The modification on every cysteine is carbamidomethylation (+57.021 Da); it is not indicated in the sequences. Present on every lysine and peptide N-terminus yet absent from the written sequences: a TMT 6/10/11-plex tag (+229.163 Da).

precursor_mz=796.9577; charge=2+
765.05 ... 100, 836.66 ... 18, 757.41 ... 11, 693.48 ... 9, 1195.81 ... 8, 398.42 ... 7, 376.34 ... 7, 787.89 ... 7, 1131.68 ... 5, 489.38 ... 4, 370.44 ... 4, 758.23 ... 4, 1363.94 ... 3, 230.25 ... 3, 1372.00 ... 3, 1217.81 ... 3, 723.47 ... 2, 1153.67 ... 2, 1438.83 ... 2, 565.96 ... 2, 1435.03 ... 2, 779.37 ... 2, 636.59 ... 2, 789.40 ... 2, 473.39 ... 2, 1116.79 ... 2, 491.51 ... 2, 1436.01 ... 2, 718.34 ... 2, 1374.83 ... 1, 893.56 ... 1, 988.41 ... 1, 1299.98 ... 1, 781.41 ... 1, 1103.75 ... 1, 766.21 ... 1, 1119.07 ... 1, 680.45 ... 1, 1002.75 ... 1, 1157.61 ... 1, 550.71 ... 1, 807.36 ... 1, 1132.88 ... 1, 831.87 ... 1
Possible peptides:
1. PAPM[+15.9949]DLSFIK [0.90]
2. PAP[+15.9949]MDLSFIK [0.10]
Taxon: Mus musculus | Order taken from the database: P1-A2, P3-D5, S7-F8
Marked peaks, taking the likeliest candidate:
765.05 ... 100 [none], 836.66 ... 18 [y5], 757.41 ... 11 [b5], 693.48 ... 9 [none], 1195.81 ... 8 [y8], 398.42 ... 7 [b2], 376.34 ... 7 [y1], 787.89 ... 7 [none], 1131.68 ... 5 [none], 489.38 ... 4 [y2], 370.44 ... 4 [a2], 758.23 ... 4 [b5 13C], 1363.94 ... 3 [none], 230.25 ... 3 [none], 1372.00 ... 3 [none], 1217.81 ... 3 [b9], 723.47 ... 2 [y4], 1153.67 ... 2 [none], 1438.83 ... 2 [none], 565.96 ... 2 [none], 1435.03 ... 2 [none], 779.37 ... 2 [none], 636.59 ... 2 [none], 789.40 ... 2 [none], 473.39 ... 2 [none], 1116.79 ... 2 [none], 491.51 ... 2 [none], 1436.01 ... 2 [none], 718.34 ... 2 [none], 1374.83 ... 1 [none], 893.56 ... 1 [none], 988.41 ... 1 [none], 1299.98 ... 1 [none], 781.41 ... 1 [none], 1103.75 ... 1 [none], 766.21 ... 1 [none], 1119.07 ... 1 [none], 680.45 ... 1 [none], 1002.75 ... 1 [none], 1157.61 ... 1 [none], 550.71 ... 1 [none], 807.36 ... 1 [none], 1132.88 ... 1 [none], 831.87 ... 1 [none]

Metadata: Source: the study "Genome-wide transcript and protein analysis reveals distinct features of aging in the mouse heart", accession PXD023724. Species of origin: Mus musculus. The sample: strain: Diversity Outbred; material: heart; mixed in run: 10 mice of ages 6, 12 and 18 months, both sexes. Digested with trypsin. Which instrument and fragmentation? Orbitrap Fusion and CID. Fragment m/z values are accurate only to about 0.5.